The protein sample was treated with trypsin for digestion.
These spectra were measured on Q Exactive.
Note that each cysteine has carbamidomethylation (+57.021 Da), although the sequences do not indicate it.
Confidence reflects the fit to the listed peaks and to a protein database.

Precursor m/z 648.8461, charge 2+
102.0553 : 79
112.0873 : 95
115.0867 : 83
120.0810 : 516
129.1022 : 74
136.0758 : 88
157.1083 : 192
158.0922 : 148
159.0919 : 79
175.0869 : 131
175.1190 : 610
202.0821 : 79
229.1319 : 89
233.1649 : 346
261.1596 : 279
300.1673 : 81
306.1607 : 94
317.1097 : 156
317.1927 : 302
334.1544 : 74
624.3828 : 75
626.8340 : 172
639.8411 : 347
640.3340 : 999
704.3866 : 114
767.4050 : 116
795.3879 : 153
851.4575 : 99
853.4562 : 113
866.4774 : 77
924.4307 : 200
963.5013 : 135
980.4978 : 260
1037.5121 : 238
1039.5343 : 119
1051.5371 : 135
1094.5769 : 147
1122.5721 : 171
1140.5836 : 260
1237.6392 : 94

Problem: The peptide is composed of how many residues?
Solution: Number of residues: 10.

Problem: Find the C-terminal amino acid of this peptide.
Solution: It is arginine (R).

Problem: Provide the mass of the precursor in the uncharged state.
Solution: The value is 1295.678 Da, the product of (m/z − 1.00728) and 2.

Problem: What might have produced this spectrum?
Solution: {"RTWFLFEAAR": 0.99}

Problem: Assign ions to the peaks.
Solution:
| m/z | ion |
|---|---|
| 175.1190 | y1 |
| 317.1927 | y3 |
| 853.4562 | y7 |
| 1039.5343 | y8 |
| 1140.5836 | y9 |
| 704.3866 | b5 |
| 851.4575 | b6 |
| 980.4978 | b7 |
| 1051.5371 | b8 |
| 1122.5721 | b9 |
| 157.1083 | y1-H2O |
| 158.0922 | y1-NH3 |
| 229.1319 | y2-NH3 |
| 300.1673 | y3-NH3 |
| 1094.5769 | a9 |
| 639.8411 | precursor-H2O++ |
| 640.3340 | precursor-NH3++ |
| 233.1649 | internal FL-CO |
| 261.1596 | internal FL |
| 306.1607 | internal WF-CO |
| 334.1544 | internal WF |
| 102.0553 | E immonium |
| 112.0873 | R-NH3 immonium |
| 120.0810 | F immonium |
| 159.0919 | W immonium |

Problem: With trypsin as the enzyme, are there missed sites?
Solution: 1, C-terminal to R1.

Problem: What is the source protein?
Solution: Ferritin/DPS domain-containing protein (LMG27198_04020, A0A9W6GR98, Methylocystis echinoides), residues 161 to 170; it is shared, with other genes numbering 2.

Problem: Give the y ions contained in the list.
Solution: y1, y3, y7, y8 and y9.